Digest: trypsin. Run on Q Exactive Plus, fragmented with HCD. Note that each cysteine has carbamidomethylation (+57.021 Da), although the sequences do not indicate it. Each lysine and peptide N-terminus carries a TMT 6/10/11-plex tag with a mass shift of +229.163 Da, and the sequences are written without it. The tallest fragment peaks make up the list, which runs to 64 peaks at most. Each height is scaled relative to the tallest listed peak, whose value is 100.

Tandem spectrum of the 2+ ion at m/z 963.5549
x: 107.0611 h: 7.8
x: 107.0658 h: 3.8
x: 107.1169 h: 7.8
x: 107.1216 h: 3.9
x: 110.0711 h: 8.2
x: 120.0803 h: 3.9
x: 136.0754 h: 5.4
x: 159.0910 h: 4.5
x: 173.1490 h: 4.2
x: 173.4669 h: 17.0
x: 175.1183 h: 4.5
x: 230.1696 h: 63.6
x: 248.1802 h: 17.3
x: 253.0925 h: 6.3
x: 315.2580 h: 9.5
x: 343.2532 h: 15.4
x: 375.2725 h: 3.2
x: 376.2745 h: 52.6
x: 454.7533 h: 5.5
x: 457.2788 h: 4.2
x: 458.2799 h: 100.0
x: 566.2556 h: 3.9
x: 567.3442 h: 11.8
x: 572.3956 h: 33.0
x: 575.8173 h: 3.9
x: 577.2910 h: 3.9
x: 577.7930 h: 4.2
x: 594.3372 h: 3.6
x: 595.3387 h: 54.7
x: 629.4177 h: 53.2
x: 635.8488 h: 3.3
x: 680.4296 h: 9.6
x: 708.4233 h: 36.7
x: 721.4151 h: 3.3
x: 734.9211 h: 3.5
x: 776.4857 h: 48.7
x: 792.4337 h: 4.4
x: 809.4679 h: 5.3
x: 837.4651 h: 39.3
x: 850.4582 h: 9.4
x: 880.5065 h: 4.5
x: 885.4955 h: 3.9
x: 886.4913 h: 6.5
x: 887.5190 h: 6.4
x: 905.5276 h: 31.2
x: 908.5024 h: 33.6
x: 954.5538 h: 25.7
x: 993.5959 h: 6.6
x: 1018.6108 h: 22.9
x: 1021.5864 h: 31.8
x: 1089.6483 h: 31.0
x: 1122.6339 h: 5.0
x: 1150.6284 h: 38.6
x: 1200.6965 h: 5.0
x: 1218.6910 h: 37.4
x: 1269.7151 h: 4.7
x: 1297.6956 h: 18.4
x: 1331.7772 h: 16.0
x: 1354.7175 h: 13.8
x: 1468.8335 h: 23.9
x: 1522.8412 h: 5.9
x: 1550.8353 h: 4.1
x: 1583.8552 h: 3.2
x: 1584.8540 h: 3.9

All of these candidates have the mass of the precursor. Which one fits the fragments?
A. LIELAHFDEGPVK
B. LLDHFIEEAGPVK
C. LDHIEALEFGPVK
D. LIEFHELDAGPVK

The answer is C, LDHIEALEFGPVK.

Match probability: 99%
Labelled peaks: b2 = 458.2799, tag ion = 230.1696, b3 = 595.3387, y4 = 629.4177, y1 = 376.2745, y5 = 776.4857, b5 = 837.4651, b8 = 1150.6284, y9 = 1218.6910, b4 = 708.4233, b6 = 908.5024, y3 = 572.3956, b7 = 1021.5864, y6 = 905.5276, y8 = 1089.6483, precursor-H2O^2 = 954.5538, y11 = 1468.8335, y7 = 1018.6108, b9 = 1297.6956, y10 = 1331.7772, b1 = 343.2532, b10 = 1354.7175, a3 = 567.3442, a4 = 680.4296, a1 = 315.2580, H immonium = 110.0711, a7 = 993.5959, y6-H2O = 887.5190, internal DH = 253.0925, a12 = 1522.8412, b6^2 = 454.7533, a5 = 809.4679, a8 = 1122.6339, a6 = 880.5065, y12^2 = 792.4337, b12 = 1550.8353, F immonium = 120.0803, y12 iso1 = 1584.8540, b8^2 = 575.8173, y11^2 = 734.9211, y12 = 1583.8552